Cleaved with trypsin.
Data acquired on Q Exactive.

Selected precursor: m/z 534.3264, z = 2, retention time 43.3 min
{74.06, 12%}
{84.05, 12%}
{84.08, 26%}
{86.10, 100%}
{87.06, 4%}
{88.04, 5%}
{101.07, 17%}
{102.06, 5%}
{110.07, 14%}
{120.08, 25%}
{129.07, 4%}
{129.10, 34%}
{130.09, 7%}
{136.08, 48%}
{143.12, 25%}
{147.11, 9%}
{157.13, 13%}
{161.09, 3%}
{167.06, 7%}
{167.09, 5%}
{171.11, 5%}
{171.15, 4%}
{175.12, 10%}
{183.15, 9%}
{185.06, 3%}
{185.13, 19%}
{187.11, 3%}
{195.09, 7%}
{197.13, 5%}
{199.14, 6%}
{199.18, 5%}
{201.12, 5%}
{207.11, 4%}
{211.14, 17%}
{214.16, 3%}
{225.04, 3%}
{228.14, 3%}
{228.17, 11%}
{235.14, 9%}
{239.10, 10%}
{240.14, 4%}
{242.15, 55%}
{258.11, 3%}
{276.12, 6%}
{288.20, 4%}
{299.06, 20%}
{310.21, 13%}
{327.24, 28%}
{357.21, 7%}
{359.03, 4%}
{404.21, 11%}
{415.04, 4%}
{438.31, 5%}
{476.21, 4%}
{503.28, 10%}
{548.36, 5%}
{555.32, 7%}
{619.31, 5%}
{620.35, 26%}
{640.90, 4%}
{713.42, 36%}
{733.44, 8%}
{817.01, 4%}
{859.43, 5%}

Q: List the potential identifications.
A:
* LAGIPLVKQE - confident, 99%

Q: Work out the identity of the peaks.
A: 276.12 -> y2; 404.21 -> y3; 503.28 -> y4; 713.42 -> y6; 357.21 -> y6++; 185.13 -> b2; 242.15 -> b3; 258.11 -> y2-H2O; 157.13 -> a2; 214.16 -> a3; 310.21 -> internal PLV; 438.31 -> internal PLVK; 84.05 -> E-H2O immonium; 84.08 -> K-NH3 immonium; 86.10 -> L/I immonium; 101.07 -> Q immonium; 102.06 -> E immonium

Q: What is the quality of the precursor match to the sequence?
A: Error -0.4 ppm vs. calculated m/z 534.3266.